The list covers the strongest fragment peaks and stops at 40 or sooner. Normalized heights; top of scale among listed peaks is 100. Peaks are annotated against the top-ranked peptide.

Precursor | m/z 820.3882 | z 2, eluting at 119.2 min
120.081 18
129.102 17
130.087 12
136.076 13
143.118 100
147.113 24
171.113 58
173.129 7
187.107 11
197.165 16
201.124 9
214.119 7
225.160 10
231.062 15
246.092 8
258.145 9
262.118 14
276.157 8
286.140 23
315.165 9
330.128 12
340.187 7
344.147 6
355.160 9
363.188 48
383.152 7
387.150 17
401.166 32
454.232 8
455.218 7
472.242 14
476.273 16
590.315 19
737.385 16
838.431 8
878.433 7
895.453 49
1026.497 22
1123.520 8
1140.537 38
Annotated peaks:
- y1, 147.113
- y2, 276.157
- y3, 363.188
- y4, 476.273
- y5, 590.315
- y6, 737.385
- y7, 838.431
- y8, 895.453
- y9, 1026.497
- y10, 1140.537
- b2, 171.113
- b3, 286.140
- b4, 401.166
- y1-18, 129.102
- y1-17, 130.087
- y8-17, 878.433
- y10-17, 1123.520
- b4-18, 383.152
- a2, 143.118
- a3, 258.145
- int(IS-28), 173.129
- int(IS), 201.124
- int(VN), 214.119
- int(DD), 231.062
- int(NM), 246.092
- int(FN), 262.118
- int(NIS), 315.165
- int(DDV), 330.128
- int(IDD), 344.147
- imm. F, 120.081
Hits:
- GIDDVNMGTFNISEK [high]
Calculated monoisotopic mass: 1638.7559 Da
Precursor error: +3.6 ppm
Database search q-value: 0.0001
Source protein: Delta(5) fatty acid desaturase fat-4 (fat-4, G5EG11)
Residues: 86-100
Organism: Caenorhabditis elegans

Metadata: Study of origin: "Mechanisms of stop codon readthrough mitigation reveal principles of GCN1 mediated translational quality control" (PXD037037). Species in the dataset: Caenorhabditis elegans and Homo sapiens. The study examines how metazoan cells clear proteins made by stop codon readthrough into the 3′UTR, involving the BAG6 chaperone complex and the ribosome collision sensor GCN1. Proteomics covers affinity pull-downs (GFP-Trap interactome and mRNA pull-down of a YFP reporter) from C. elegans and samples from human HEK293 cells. The protein sample was treated with trypsin for digestion. Mass spectrometer: Q Exactive HF. Fragmentation method: HCD.